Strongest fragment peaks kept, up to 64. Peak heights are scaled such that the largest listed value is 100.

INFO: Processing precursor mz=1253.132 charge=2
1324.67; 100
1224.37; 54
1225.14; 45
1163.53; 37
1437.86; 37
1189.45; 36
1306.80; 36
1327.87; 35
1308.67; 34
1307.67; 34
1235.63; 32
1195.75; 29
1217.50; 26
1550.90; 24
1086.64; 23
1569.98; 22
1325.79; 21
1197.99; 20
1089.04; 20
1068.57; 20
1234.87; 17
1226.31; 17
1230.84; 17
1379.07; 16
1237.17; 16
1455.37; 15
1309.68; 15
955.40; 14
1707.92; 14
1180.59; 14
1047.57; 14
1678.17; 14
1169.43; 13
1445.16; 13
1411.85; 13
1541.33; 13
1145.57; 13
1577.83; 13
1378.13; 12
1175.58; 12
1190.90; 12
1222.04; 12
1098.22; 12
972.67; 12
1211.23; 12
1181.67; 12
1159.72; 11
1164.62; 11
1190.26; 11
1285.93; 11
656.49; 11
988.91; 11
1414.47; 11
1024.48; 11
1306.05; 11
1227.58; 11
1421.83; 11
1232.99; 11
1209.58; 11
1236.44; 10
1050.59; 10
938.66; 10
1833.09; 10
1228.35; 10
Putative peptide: EEGVGGSGGGPALLPAEGAVFLTTYR - possible
Measured neutral mass: 2504.249 Da
What each peak is:
1324.67; 100 = y12
1224.37; 54 = unknown
1225.14; 45 = unknown
1163.53; 37 = b14-H2O
1437.86; 37 = y13
1189.45; 36 = unknown
1306.80; 36 = unknown
1327.87; 35 = unknown
1308.67; 34 = unknown
1307.67; 34 = unknown
1235.63; 32 = unknown
1195.75; 29 = unknown
1217.50; 26 = unknown
1550.90; 24 = y14
1086.64; 23 = unknown
1569.98; 22 = unknown
1325.79; 21 = y12 13C
1197.99; 20 = unknown
1089.04; 20 = unknown
1068.57; 20 = b13
1234.87; 17 = unknown
1226.31; 17 = unknown
1230.84; 17 = unknown
1379.07; 16 = unknown
1237.17; 16 = unknown
1455.37; 15 = unknown
1309.68; 15 = unknown
955.40; 14 = b12
1707.92; 14 = unknown
1180.59; 14 = unknown
1047.57; 14 = unknown
1678.17; 14 = unknown
1169.43; 13 = unknown
1445.16; 13 = unknown
1411.85; 13 = unknown
1541.33; 13 = unknown
1145.57; 13 = unknown
1577.83; 13 = unknown
1378.13; 12 = unknown
1175.58; 12 = unknown
1190.90; 12 = unknown
1222.04; 12 = unknown
1098.22; 12 = unknown
972.67; 12 = unknown
1211.23; 12 = unknown
1181.67; 12 = unknown
1159.72; 11 = unknown
1164.62; 11 = b14-H2O 13C
1190.26; 11 = unknown
1285.93; 11 = unknown
656.49; 11 = unknown
988.91; 11 = unknown
1414.47; 11 = unknown
1024.48; 11 = unknown
1306.05; 11 = unknown
1227.58; 11 = y11
1421.83; 11 = unknown
1232.99; 11 = unknown
1209.58; 11 = y11-H2O
1236.44; 10 = unknown
1050.59; 10 = b13-H2O
938.66; 10 = unknown
1833.09; 10 = y18
1228.35; 10 = unknown

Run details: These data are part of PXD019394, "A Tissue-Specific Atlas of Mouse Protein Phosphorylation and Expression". Sample organism: Mus musculus. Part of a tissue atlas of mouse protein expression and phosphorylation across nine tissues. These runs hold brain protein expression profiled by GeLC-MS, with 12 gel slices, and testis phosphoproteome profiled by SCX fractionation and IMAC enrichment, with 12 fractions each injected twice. Recorded for this sample: run type: fraction series; material: brain; extract: whole proteome, in-gel tryptic digest; fraction: 3. Enzyme used for proteolysis: trypsin. Which instrument and fragmentation? LTQ Orbitrap and CID. Fragment tolerance: 0.5 m/z.